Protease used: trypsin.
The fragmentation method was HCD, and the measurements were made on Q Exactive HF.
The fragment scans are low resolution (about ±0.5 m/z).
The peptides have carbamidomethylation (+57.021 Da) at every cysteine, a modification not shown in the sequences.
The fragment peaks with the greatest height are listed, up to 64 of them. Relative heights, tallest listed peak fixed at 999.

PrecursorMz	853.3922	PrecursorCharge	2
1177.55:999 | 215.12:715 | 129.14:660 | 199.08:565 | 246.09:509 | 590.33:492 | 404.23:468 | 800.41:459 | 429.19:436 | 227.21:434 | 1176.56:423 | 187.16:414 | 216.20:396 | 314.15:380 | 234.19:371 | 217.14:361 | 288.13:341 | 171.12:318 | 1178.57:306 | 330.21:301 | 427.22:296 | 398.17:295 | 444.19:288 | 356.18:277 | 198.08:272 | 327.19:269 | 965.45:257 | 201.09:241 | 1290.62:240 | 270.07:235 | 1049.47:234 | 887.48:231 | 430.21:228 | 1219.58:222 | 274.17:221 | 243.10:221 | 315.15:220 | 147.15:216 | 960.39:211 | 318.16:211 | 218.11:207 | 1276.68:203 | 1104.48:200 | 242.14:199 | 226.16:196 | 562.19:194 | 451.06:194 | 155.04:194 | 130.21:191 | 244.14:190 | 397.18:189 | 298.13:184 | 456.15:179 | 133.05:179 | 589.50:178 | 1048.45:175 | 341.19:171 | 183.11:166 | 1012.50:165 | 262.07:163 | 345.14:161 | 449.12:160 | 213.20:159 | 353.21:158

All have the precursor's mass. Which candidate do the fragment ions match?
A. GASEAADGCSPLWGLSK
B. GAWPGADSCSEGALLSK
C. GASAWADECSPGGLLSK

GASEAADGCSPLWGLSK, choice A.

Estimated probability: 0.99
Ions assigned:
147.15  y(1)
234.19  y(2)
404.23  y(4)
590.33  y(5)
800.41  y(7)
887.48  y(8)
444.19  y(8)++
1104.48  y(10)
1219.58  y(11)
1290.62  y(12)
345.14  b(4)
330.21  y(3)-NH3
198.08  b(3)-H2O
327.19  b(4)-H2O
398.17  b(5)-H2O
129.14  b(2) or y(1)-H2O